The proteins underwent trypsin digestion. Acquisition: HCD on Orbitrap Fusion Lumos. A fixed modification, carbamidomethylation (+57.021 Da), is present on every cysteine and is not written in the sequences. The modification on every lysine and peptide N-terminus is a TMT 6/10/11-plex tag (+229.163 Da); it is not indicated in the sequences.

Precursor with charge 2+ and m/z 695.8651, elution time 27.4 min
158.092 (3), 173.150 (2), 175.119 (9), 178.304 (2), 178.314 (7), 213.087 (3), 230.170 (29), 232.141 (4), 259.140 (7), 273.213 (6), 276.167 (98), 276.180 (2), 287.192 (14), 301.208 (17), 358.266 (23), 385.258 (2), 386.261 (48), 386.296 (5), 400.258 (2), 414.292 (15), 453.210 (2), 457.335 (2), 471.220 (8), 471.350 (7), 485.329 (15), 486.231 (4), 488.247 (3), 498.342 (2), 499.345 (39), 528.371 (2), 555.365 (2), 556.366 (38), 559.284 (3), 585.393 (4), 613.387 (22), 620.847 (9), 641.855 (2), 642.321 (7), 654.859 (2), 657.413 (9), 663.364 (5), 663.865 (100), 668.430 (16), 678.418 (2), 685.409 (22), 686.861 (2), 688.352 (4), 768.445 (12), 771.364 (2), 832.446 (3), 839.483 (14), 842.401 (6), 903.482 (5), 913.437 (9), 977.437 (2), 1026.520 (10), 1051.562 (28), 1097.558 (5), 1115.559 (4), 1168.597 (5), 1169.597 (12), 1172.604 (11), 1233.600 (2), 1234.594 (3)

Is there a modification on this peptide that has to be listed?
Yep: oxidation on M6.

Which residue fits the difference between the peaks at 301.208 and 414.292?
The distance between the peaks is 113.084, which fits the residue mass of leucine or isoleucine (L/I), 113.084.

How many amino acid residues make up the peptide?
It has 11 residues.

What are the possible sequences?
ALAAEM[Oxidation]APDTR 99%

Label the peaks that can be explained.
175.119: y(1)
276.167: y(2)
488.247: y(4)
559.284: y(5)
977.437: y(9)
301.208: b(1)
414.292: b(2)
485.329: b(3)
556.366: b(4)
685.409: b(5)
832.446: b(6)
903.482: b(7)
1115.559: b(9)
158.092: y(1)-NH3
259.140: y(2)-NH3
471.220: y(4)-NH3
642.321: y(6)-CH4SO
771.364: y(7)-CH4SO
842.401: y(8)-CH4SO
913.437: y(9)-CH4SO
1026.520: y(10)-CH4SO
768.445: b(6)-CH4SO
839.483: b(7)-CH4SO
1051.562: b(9)-CH4SO
1097.558: b(9)-H2O
273.213: a(1)
386.296: a(2)
457.335: a(3)
528.371: a(4)
657.413: a(5)
663.865: parent-CH4SO++
686.861: parent-H2O++
230.170: tag ion

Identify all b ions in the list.
b1, b2, b3, b4, b5, b6, b7 and b9.

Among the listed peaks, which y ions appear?
y1, y2, y4, y5 and y9.